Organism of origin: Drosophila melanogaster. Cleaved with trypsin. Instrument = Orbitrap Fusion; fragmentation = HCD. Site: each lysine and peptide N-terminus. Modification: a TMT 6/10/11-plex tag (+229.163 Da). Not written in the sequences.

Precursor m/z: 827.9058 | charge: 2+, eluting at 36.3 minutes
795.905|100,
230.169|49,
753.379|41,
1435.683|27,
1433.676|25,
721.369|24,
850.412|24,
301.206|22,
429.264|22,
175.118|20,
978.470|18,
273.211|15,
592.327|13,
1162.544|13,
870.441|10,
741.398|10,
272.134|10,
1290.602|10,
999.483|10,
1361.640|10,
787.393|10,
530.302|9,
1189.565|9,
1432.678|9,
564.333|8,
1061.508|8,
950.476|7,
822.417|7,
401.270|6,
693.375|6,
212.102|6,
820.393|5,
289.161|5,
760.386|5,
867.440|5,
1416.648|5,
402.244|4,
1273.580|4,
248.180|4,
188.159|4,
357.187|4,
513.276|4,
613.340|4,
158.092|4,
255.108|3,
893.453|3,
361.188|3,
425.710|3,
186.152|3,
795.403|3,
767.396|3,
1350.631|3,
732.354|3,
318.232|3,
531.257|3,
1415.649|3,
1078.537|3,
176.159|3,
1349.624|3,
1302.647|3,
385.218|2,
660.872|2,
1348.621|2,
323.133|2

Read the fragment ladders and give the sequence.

The neutral mass is 1653.797 Da for the 2+ precursor at m/z 827.9058.

The y-ion series, read from the C-terminus, with a start of 19.018 (water plus a proton):
y1 175.118: +156.100 = R
y2 289.161: +114.043 = N
y3 402.244: +113.083 = L/I
y4 530.302: +128.058 = Q
From: last y ion; to: whole peptide (MH+); difference: 1124.50 = residues not identified by this step

For the b series, read from the N-terminus and start from a proton (1.007):
b1 301.206: +300.199 = A with the terminal +229.16
b2 429.264: +128.058 = Q
b3 592.327: +163.063 = Y
b4 721.369: +129.042 = E
b5 850.412: +129.043 = E
b6 978.470: +128.058 = Q

Across the two ladders, b 978.470 to the complement of y 530.302: 147.04 = M(+15.99)

The spectrum is assigned to AQYEEQM(ox)QINR, calculated mass 1653.798 Da. Note that the steps do not separate L from I.

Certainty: very high
Identified fragments:
158.092: y1-NH3
175.118: y1
230.169: tag ion
272.134: y2-NH3
273.211: a1
289.161: y2
301.206: b1
385.218: y3-NH3
401.270: a2
402.244: y3
429.264: b2
513.276: y4-NH3
530.302: y4
564.333: a3
592.327: b3
613.340: y5-CH4SO
693.375: a4
721.369: b4
741.398: y6-CH4SO
795.905: precursor-CH4SO 2+
822.417: a5
850.412: b5
870.441: y7-CH4SO
950.476: a6
978.470: b6
999.483: y8-CH4SO
1061.508: b7-CH4SO
1162.544: y9-CH4SO
1189.565: b8-CH4SO
1290.602: y10-CH4SO
1302.647: b9-CH4SO
1349.624: b9-NH3
1350.631: b9-NH3 isotope